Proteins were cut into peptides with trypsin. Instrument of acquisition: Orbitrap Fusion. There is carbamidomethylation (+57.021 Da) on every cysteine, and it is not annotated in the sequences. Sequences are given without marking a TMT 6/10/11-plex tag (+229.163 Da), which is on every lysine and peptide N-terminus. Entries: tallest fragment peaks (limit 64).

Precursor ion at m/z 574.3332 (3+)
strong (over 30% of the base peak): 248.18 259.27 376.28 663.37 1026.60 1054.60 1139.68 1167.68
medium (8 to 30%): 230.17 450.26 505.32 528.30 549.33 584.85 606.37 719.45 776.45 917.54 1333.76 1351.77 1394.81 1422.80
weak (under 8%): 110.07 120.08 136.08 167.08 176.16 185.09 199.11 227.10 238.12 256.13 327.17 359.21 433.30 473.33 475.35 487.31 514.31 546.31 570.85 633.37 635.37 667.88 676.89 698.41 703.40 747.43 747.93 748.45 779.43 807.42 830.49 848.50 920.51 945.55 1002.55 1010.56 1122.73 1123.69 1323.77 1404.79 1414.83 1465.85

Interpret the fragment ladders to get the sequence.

Precursor m/z 574.3332 at 3+ works out to 1719.978 Da neutral mass.

Stepping through the y ions from the C-terminus, beginning from water plus a proton (19.018):
y1 376.28: +357.26 = K(+229.16)
y2 505.32: +129.04 = E
y3 606.37: +101.05 = T
y4 719.45: +113.08 = L/I
y5 848.50: +129.05 = E
y6 945.55: +97.05 = P
Difference between MH+ and the last y ion: 775.44 = a gap of unknown composition

b ladder from the N-terminus, baseline proton = 1.007:
b2 450.26: +449.25 = possibly G + Y, after taking off the terminal +229.16
b3 549.33: +99.07 = V
b4 663.37: +114.04 = N
b5 776.45: +113.08 = L/I
b7 1002.55: +226.10 = possibly E + P

Putting the steps together: {449.25}VNLPELTEK. This is not a full sequence. Each L may be isoleucine.

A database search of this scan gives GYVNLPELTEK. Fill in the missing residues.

The gap of 449.25 is [+229.1629]-GY, calculated 449.248.
Total: 1719.981 Da calculated, 1719.978 Da from the precursor.

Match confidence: 0.99
Peaks accounted for:
136.08  immonium Y
230.17  tag ion
376.28  y1
450.26  b2
487.31  y2-H2O
505.32  y2
549.33  b3
606.37  y3
635.37  a4
663.37  b4
719.45  y4
748.45  a5
776.45  b5
830.49  y5-H2O
848.50  y5
945.55  y6
1002.55  b7